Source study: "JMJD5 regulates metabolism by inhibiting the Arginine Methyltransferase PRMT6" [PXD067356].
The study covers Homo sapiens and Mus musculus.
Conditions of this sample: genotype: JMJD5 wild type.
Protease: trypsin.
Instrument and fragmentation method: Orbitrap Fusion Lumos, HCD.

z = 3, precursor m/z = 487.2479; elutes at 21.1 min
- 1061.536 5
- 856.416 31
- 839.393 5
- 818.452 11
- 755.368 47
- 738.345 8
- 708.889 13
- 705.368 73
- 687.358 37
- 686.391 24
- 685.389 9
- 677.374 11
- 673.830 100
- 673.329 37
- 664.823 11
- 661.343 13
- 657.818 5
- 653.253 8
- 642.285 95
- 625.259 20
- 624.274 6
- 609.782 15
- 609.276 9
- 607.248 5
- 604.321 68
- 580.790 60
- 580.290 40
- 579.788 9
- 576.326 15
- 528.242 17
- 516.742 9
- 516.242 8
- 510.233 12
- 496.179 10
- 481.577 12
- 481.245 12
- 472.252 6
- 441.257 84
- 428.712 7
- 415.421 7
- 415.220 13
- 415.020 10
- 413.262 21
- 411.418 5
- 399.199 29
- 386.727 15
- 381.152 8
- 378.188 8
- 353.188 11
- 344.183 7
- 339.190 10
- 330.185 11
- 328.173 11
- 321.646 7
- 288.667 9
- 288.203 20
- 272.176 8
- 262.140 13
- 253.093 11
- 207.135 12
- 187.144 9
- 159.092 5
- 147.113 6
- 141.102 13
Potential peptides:
#1 NRGIYTLNEHDK [confident]
Mods: none; Calculated mass: 1458.7215 Da; Explained intensity: 58%; Backbone bonds with an ion: 9 of 11; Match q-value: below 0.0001; From protein: Protein FAM83B (FAM83B, Q5T0W9); Taxon: Homo sapiens; Order not fixed by the main ion series: N1-G3
Assignments: 147.113 is y1 | 262.140 is y2 | 399.199 is y3 | 528.242 is y4 | 642.285 is y5 | 321.646 is y5^2+ | 755.368 is y6 | 378.188 is y6^2+ | 856.416 is y7 | 428.712 is y7^2+ | 328.173 is b3 | 441.257 is b4 | 604.321 is b5 | 705.368 is b6 | 353.188 is b6^2+ | 818.452 is b7 | 1061.536 is b9 | 510.233 is y4-18 | 624.274 is y5-18 | 625.259 is y5-17 | 738.345 is y6-17 | 839.393 is y7-17 | 687.358 is b6-18 | 344.183 is b6-18^2+ | 413.262 is a4 | 576.326 is a5 | 677.374 is a6 | 481.245 is precursor-18^3+ | 481.577 is precursor-17^3+ | 253.093 is HD internal | 381.152 is NEH internal | 496.179 is NEHD internal